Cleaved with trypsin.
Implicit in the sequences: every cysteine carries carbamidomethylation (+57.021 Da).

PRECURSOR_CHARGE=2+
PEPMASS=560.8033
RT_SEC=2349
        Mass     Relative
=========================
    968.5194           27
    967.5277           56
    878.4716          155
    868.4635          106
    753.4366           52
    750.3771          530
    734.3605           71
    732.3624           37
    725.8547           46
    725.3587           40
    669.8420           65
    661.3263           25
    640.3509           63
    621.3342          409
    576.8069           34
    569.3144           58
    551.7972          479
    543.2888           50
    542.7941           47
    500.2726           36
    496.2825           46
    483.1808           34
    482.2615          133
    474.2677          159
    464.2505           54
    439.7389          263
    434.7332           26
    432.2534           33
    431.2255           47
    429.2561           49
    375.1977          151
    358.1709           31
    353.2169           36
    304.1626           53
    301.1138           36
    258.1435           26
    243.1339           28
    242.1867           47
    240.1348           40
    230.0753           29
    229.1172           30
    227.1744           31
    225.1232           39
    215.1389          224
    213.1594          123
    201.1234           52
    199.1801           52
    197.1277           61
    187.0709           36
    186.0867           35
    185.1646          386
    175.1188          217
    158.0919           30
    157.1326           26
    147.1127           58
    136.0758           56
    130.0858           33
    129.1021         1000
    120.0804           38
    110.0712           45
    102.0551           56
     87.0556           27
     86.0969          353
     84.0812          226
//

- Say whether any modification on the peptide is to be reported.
  The answer is no.

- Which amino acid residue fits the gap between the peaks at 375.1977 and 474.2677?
  Gap 99.0700: valine (V), residue mass 99.0684.

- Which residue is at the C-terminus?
  R, that is, arginine.

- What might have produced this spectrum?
  ELKEFVAER
Posterior probability: 99%
Could also be: nothing close

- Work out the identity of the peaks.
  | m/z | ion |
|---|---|
| 175.1188 | y1 |
| 304.1626 | y2 |
| 375.1977 | y3 |
| 474.2677 | y4 |
| 621.3342 | y5 |
| 750.3771 | y6 |
| 878.4716 | y7 |
| 439.7389 | y7++ |
| 496.2825 | y8++ |
| 243.1339 | b2 |
| 500.2726 | b4 |
| 158.0919 | y1-NH3 |
| 358.1709 | y3-NH3 |
| 732.3624 | y6-H2O |
| 431.2255 | y7-NH3++ |
| 225.1232 | b2-H2O |
| 353.2169 | b3-H2O |
| 482.2615 | b4-H2O |
| 102.0551 | a1 |
| 215.1389 | a2 |
| 551.7972 | p-H2O++ |
| 240.1348 | int. KE-H2O |
| 242.1867 | int. LK |
| 258.1435 | int. KE |
| 84.0812 | Imm-K-NH3 |
| 86.0969 | Imm-L/I |
| 120.0804 | Imm-F |